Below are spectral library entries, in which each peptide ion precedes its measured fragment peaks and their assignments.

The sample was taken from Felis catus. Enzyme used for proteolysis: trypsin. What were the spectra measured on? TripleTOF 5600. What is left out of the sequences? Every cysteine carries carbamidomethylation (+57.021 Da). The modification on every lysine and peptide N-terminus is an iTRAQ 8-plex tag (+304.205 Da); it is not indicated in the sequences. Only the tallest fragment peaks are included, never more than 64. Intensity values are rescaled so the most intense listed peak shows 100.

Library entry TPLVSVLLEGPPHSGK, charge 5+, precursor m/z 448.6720
110.072 (23.0%) H immonium
133.086 (15.2%)
143.107 (25.3%)
145.100 (12.7%)
149.062 (12.7%)
153.114 (27.9%)
159.118 (12.7%)
199.186 (13.3%)
201.181 (12.7%)
205.200 (13.3%)
207.118 (15.2%)
228.193 (21.7%)
228.206 (15.2%)
246.212 (12.7%)
273.237 (13.7%)
288.223 (12.7%)
290.233 (100.0%)
305.203 (10.1%)
310.212 (10.2%)
330.268 (22.8%)
342.018 (10.2%)
343.017 (14.1%)
344.015 (32.9%)
362.225 (19.6%)
368.319 (32.9%)
386.326 (15.2%)
388.251 (36.1%)
406.258 (35.4%) b1
412.335 (27.9%)
418.296 (10.2%)
430.351 (97.2%)
432.320 (10.1%)
451.319 (12.2%) y1
508.338 (10.2%) y2
514.215 (5.7%)
538.780 (5.1%)
556.800 (5.1%) y8^2+
565.358 (5.1%)
577.351 (10.1%) y3-H2O
582.453 (5.1%)
588.407 (5.8%) a3
595.374 (20.3%) y3
616.381 (15.2%)
661.336 (5.1%)
679.374 (5.1%)
682.457 (13.4%)
732.433 (12.7%) y4
733.387 (5.1%)
765.449 (5.1%)
784.477 (8.3%) b5-H2O
802.484 (7.6%) b5
829.471 (20.3%) y5
925.559 (12.7%)
944.560 (5.1%)
Match confidence: very strong

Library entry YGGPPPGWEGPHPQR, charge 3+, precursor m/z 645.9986
110.073 (45.5%) H immonium
130.063 (21.0%)
139.088 (19.0%)
145.099 (35.2%)
159.091 (30.3%) W immonium
160.089 (23.8%)
162.093 (19.0%)
175.122 (22.8%)
201.187 (27.6%)
203.190 (30.3%)
216.102 (19.0%)
219.198 (34.1%)
305.215 (49.4%)
305.217 (22.8%)
323.222 (22.8%)
346.180 (15.2%) y6^2+
366.180 (15.2%)
383.213 (24.9%)
399.191 (15.2%)
400.232 (34.1%) y3
418.220 (13.8%)
440.270 (35.2%)
451.297 (14.4%)
490.297 (19.0%)
505.338 (19.0%)
519.257 (15.2%)
525.289 (19.0%) b2
554.325 (37.9%) a3
582.286 (26.5%)
582.311 (64.8%) b3
582.335 (91.4%)
601.326 (19.0%)
621.348 (16.2%)
652.373 (15.3%)
679.358 (15.2%)
691.338 (37.9%)
691.360 (45.5%) y6
792.427 (16.3%)
802.395 (15.2%) y7-H2O
809.530 (12.4%)
812.433 (20.1%)
820.407 (21.0%) y7
828.405 (16.3%)
863.929 (11.5%)
876.437 (11.5%)
902.534 (13.5%)
912.456 (15.2%)
936.442 (15.3%)
1003.504 (11.4%)
1006.500 (19.0%) y8
1063.444 (15.2%)
1063.525 (26.6%) y9
1117.592 (12.4%)
1160.543 (30.3%) y10
1160.578 (100.0%)
1257.613 (49.4%) y11
1258.586 (19.0%)
1337.657 (8.6%) y12-NH3
1612.798 (12.4%)
1700.862 (9.8%)
Match confidence: very strong

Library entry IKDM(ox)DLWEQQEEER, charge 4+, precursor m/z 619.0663
110.072 (18.5%)
112.090 (13.8%)
130.067 (39.9%)
132.079 (14.9%)
136.077 (26.7%)
139.087 (19.2%)
141.092 (22.4%)
143.102 (33.1%)
145.097 (13.8%)
147.109 (21.8%)
149.118 (17.0%)
157.098 (14.9%)
158.092 (17.0%) y1-NH3
159.092 (100.0%) W immonium
170.061 (24.6%)
175.118 (65.4%) y1
187.081 (12.8%)
195.076 (16.0%)
201.177 (13.0%)
201.185 (41.0%)
203.182 (44.3%)
205.190 (44.9%)
219.193 (30.1%)
223.198 (20.6%)
240.095 (20.3%)
259.097 (15.2%)
263.070 (13.8%)
304.156 (12.8%) y2
304.171 (14.9%)
304.224 (12.8%)
305.203 (35.3%)
305.209 (14.4%)
323.219 (12.8%)
378.094 (16.0%) internal-DM(ox)D
418.286 (49.6%)
418.301 (38.8%) b1
425.808 (16.0%) b2^2+
433.203 (18.1%) y3
461.283 (19.1%)
483.305 (15.3%)
533.311 (14.9%)
534.322 (27.6%)
544.239 (15.5%) y4-H2O
548.334 (13.8%)
562.260 (13.8%)
614.339 (54.8%) b5^2+
661.875 (14.9%) b6-H2O^2+
690.302 (28.8%) y5
746.390 (18.1%)
746.449 (15.2%)
783.326 (24.5%)
801.337 (23.7%) y6-NH3
818.347 (24.5%)
818.376 (30.0%) y6
859.459 (28.6%)
912.357 (17.0%)
947.392 (26.7%) y7
947.428 (37.4%)
965.638 (13.3%) b3
1080.462 (12.8%)
1133.484 (30.9%) y8
1163.675 (42.6%)
1320.708 (18.7%)
1340.752 (18.4%) b6
Match confidence: very strong

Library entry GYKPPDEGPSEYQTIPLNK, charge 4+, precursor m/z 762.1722
136.075 (37.2%) Y immonium
141.092 (10.3%)
143.109 (15.0%)
145.112 (10.3%)
149.117 (8.7%)
167.081 (9.8%)
183.150 (24.8%)
201.185 (27.4%)
203.180 (10.3%)
203.192 (8.8%)
205.189 (16.1%)
211.148 (10.8%)
212.105 (12.3%)
219.193 (25.9%)
221.193 (13.3%)
223.201 (13.9%)
305.209 (24.3%) intact tag
310.140 (9.7%) internal-PPD
330.144 (12.4%)
362.233 (24.9%) b1
375.170 (10.8%)
451.312 (26.5%) y1
461.293 (8.7%)
496.203 (12.3%) internal-PPDEG
497.290 (13.8%)
497.309 (10.8%) a2
525.295 (16.1%) b2
525.314 (10.9%)
565.342 (12.4%)
565.364 (31.0%) y2
633.375 (11.4%)
633.864 (20.2%) b6^2+
653.381 (10.8%)
678.440 (19.0%) y3
745.321 (11.3%)
757.420 (13.4%)
757.475 (10.4%)
774.495 (9.7%)
775.475 (51.5%)
775.496 (16.5%) y4
775.503 (100.0%)
775.547 (9.3%)
781.349 (13.0%)
791.336 (19.5%)
809.321 (14.5%)
929.582 (12.1%)
944.408 (11.2%)
954.377 (9.9%)
957.586 (23.3%)
957.593 (40.4%) b3
957.620 (20.7%)
957.623 (12.4%)
957.649 (9.7%)
962.523 (9.7%)
1100.461 (11.3%)
1183.478 (9.7%)
1266.724 (16.2%) b6
1395.773 (15.4%) b7
1452.797 (18.5%) b8
1618.865 (13.5%) b10-H2O
1636.847 (10.8%) b10
1737.944 (14.3%)
1765.936 (29.0%) b11
1928.961 (14.5%) b12
Match confidence: very strong